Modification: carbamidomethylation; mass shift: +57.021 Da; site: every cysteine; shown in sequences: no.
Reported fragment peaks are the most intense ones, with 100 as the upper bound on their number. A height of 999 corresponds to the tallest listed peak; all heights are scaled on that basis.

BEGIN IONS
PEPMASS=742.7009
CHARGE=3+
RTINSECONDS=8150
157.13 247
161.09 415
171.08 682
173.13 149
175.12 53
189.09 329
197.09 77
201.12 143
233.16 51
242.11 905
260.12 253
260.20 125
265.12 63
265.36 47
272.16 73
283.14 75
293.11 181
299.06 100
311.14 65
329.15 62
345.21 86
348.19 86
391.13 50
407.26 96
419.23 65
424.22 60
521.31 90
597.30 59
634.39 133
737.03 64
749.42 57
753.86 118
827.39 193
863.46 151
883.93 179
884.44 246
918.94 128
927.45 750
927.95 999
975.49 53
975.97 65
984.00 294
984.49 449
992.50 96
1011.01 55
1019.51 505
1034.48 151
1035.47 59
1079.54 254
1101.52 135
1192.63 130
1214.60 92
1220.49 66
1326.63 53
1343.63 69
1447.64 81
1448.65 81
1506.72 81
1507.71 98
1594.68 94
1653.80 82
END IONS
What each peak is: 260.20 is y2 +IK; 407.26 is y3 +F; 521.31 is y4 +N; 634.39 is y5 +L; 749.42 is y6 +D; 863.46 is y7 +N; 992.50 is y8 +E; 1079.54 is y9 +S; 1192.63 is y10 +L; 1343.63 is y11 +E(+21.98); 1506.72 is y12 +Y; 753.86 is y12++; 1653.80 is y13 +F; 827.39 is y13++; 883.93 is y14++ +L; 927.45 is y15++ +S; 984.00 is y16++ +I; 1019.51 is y17++ +A; 189.09 is b2 +ST; 260.12 is b3 +A; 1034.48 is b9; 975.49 is y8-NH3; 1326.63 is y11-NH3; 918.94 is y15-NH3++; 1011.01 is y17-NH3++; 171.08 is b2-H2O; 242.11 is b3-H2O; 161.09 is a2; 737.03 is parent-NH3+++; 173.13 is int. IS-CO; 201.12 is int. IS; 265.12 is int. E(+21.98)L; 272.16 is int. AIS; 283.14 is int. FY-CO; 311.14 is int. FY; 348.19 is int. SLF; 884.44 is y14++ isotope; 927.95 is y15++ isotope; 984.49 is y16++ isotope
Possible sequences:
1. STAISLFYELSENDLNFIK with a sodium ion in place of a proton (+21.982 Da) (unlocalised): fairly confident, 90%

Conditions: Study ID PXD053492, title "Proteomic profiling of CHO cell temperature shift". Species: Cricetulus griseus. Enzymatic digestion was performed using trypsin. Fragmentation by HCD; spectra measured on Orbitrap Eclipse.